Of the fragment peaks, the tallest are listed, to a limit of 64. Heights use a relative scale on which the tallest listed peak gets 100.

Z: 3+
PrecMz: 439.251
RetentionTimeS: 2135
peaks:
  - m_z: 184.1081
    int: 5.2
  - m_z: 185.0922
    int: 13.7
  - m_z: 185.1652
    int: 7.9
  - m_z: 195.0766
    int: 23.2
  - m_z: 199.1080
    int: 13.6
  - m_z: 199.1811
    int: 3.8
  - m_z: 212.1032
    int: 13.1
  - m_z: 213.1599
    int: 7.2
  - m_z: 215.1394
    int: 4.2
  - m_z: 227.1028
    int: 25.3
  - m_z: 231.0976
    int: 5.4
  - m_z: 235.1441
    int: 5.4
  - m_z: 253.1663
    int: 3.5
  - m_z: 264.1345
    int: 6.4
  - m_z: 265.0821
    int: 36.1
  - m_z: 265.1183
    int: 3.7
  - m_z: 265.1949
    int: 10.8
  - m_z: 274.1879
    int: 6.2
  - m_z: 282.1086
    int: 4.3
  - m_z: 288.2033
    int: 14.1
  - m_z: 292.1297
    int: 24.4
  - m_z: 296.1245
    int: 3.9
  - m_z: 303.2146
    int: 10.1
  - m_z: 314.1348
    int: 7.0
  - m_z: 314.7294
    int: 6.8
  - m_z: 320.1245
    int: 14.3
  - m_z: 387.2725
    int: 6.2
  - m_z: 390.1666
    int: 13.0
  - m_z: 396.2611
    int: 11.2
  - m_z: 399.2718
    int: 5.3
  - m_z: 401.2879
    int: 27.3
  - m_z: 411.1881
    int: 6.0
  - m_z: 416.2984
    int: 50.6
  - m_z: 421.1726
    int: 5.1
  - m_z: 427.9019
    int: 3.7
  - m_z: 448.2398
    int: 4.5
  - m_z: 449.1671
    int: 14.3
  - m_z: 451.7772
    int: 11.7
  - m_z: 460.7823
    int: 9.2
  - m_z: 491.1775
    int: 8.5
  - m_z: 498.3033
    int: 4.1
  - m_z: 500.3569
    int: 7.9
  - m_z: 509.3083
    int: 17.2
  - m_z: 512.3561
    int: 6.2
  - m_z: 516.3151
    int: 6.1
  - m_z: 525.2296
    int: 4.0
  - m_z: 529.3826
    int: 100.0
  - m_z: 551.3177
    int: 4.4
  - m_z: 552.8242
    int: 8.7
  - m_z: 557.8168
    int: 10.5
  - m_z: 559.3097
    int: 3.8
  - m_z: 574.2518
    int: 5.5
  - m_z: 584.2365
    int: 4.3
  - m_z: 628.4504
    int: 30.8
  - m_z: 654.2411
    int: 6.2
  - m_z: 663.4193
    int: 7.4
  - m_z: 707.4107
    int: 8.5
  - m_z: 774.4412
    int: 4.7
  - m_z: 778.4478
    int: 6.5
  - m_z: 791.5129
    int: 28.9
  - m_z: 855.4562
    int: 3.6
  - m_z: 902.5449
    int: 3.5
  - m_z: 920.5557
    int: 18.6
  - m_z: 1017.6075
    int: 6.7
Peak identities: 303.21 y2, 416.30 y3, 529.38 y4, 265.19 y4^2, 628.45 y5, 314.73 y5^2, 791.51 y6, 396.26 y6^2, 920.56 y7, 460.78 y7^2, 1017.61 y8, 509.31 y8^2, 552.82 y9^2, 212.10 b2, 525.23 b5, 399.27 y3-17, 512.36 y4-17, 902.54 y7-18, 451.78 y7-18^2, 195.08 b2-17, 282.11 b3-17, 184.11 a2, 185.09 int PS, 185.17 int VL-28, 199.11 int PE-28, 213.16 int VL, 227.10 int PE, 296.12 int SPE-18, 314.13 int SPE, 390.17 int PEY, 411.19 int PSPE, 574.25 int PSPEY
Best match: NPSPEYVLLRK, very high
Modifications: none
Share of listed intensity explained: 64%
Protein: L,D-TPase catalytic domain-containing protein (CT1862, Q8KBC7)
Position in protein: 192-202
Organism: Chlorobaculum tepidum
Observed mass: 1314.731 Da

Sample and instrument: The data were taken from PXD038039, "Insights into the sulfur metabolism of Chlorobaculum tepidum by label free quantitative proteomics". Organism: Chlorobaculum tepidum TLS. Conditions of this sample: material: extracellular sulfur globules; time: 20 hours post incubation. Protease for the digest: trypsin. The technique used to fragment the peptides was HCD.